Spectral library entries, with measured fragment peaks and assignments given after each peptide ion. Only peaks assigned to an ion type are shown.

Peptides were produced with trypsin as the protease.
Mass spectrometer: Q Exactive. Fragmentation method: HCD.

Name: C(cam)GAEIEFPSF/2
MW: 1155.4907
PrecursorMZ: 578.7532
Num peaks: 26
84.0448 13 immonium E-H2O
86.0967 68 immonium L/I
101.0717 9 int GA-CO
102.0558 10 immonium E
120.0812 100 immonium F
129.0669 5 int GA
133.0442 12 a1
157.0977 26 int PS-CO
166.0871 30 y1
173.0940 6 int AE-CO
185.0925 50 int PS
201.0883 6 int AE
218.0607 9 b2
235.1093 9 y2-H2O
243.1350 6 int EI
253.1194 27 y2
289.0979 22 b3
332.1631 12 y3-H2O
350.1724 70 y3
400.1318 9 b4-H2O
418.1401 29 b4
497.2436 6 y4
503.2284 7 a5
531.2274 9 b5
660.2643 14 b6
807.3362 6 b7
Estimated confidence: almost certain